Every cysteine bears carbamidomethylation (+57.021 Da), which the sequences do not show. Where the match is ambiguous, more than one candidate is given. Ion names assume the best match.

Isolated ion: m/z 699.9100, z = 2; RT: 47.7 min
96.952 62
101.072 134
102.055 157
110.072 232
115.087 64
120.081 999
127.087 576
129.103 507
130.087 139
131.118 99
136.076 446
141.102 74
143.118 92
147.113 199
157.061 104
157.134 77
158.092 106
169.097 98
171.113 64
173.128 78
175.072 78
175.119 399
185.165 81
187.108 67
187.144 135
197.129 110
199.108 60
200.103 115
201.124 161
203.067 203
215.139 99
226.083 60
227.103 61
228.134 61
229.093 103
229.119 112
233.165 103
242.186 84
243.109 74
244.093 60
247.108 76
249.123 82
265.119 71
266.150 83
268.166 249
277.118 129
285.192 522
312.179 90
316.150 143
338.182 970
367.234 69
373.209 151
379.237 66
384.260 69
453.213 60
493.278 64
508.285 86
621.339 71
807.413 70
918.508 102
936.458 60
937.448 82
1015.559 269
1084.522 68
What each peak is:
101.072  Imm-Q
120.081  Imm-F
129.103  y1-H2O
130.087  y1-NH3
147.113  y1
266.150  internal PPA
268.166  b2-NH3
285.192  b2
367.234  b3-NH3
379.237  internal PPAL
384.260  b3
493.278  internal PPALN
508.285  y9²⁺
621.339  internal PPALNQ
918.508  y8
1015.559  y9
Putative IDs:
1) LK[Carbamyl]VPPALNQFTK, 0.35

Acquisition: Proteins were subjected to digestion with trypsin. Fragmentation method: HCD.